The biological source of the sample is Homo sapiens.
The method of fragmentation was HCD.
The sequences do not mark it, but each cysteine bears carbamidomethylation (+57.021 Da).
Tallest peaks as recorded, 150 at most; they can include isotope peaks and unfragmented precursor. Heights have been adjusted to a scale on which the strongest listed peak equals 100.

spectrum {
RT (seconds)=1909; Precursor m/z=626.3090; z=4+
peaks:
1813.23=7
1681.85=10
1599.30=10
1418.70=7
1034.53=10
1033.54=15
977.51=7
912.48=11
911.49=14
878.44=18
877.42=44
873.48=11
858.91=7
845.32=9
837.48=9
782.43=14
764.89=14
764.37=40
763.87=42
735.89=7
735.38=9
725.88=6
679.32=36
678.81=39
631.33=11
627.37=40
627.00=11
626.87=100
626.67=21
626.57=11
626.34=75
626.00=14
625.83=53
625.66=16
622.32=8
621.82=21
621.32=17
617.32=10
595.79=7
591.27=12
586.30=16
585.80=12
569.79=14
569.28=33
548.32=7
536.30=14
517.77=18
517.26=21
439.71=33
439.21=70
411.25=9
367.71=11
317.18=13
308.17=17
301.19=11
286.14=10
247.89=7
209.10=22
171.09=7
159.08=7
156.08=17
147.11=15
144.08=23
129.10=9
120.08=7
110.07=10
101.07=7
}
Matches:
#1 HRELPEDVGLDASTAESFHRVH (prob. 90%)
Chemical formula: C107H164N34O36 | Calculated mass: 2501.2047 Da | Precursor error: +0.9 ppm | Intensity explained: 37% | Bond coverage: 8 of 21 | Organism: Homo sapiens | Order taken from the database: H1-L4, E6-D7, D11-H19, R20-V21
Fragment ions:
* 110.07 = imm H
* 120.08 = imm F
* 156.08 = y1
* 159.08 = int(AS)
* 286.14 = int(GLD)
* 308.17 = b5-H2O^2
* 317.18 = b5^2
* 411.25 = y3
* 439.21 = b7^2
* 439.71 = b7^2 iso1
* 517.26 = b9^2
* 517.77 = b9^2 iso1
* 536.30 = b4
* 621.82 = parent-H2O^4
* 678.81 = y12^2
* 679.32 = y12^2 iso1
* 763.87 = y14^2
* 764.37 = y14^2 iso1
* 877.42 = b7